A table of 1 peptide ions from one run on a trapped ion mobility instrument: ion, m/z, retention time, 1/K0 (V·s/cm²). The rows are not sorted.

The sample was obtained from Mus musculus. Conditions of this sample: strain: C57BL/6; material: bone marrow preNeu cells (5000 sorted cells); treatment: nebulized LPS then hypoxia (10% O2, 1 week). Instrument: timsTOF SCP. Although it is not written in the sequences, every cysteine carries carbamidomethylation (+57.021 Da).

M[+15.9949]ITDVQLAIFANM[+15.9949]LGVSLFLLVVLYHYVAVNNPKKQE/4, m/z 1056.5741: 31.7 min, 1/K0 1.285